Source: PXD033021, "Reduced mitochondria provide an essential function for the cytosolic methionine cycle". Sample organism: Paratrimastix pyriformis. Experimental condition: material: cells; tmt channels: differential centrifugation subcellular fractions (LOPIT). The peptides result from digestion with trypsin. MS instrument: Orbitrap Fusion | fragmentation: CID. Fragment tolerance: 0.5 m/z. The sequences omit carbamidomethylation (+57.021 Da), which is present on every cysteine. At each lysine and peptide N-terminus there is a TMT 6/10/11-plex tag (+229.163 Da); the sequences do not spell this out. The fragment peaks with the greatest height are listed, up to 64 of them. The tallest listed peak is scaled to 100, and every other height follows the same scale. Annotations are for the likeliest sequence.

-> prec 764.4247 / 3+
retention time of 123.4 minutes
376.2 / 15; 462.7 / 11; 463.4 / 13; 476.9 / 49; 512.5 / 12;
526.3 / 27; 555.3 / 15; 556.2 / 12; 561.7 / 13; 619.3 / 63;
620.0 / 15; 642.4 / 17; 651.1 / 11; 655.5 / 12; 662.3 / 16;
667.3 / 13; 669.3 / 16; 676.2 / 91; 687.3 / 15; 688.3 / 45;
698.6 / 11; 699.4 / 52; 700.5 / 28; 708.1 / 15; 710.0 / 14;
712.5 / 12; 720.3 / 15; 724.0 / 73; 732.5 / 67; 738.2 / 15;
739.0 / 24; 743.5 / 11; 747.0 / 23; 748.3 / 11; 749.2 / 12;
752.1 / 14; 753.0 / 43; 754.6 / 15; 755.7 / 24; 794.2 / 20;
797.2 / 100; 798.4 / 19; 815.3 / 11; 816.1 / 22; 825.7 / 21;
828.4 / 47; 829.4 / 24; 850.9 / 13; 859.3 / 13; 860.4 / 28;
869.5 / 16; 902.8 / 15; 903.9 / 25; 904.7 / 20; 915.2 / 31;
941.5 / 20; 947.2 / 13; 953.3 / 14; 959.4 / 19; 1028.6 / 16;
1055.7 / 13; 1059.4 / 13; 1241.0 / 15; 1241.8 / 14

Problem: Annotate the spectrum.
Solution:
y5 555.3
y6 +S 642.4
y7 +G 699.4
y8 +E 828.4
y9 +L 941.5
y14^2 739.0
b4 687.3
b5 +Q 815.3
b6^2 +H 476.9
b7^2 +V 526.3
b9^2 +AD 619.3
b10^2 +L 676.2
b11^2 +L 732.5
b12^2 +E 797.2
b13^2 +G 825.7
b16^2 +SPA 953.3
b18^2 +LV 1059.4
b4-18 669.3
y7 isotope 700.5
y8 isotope 829.4

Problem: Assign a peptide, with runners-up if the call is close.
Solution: TQLDQHVADLLEGSPALVR (secure)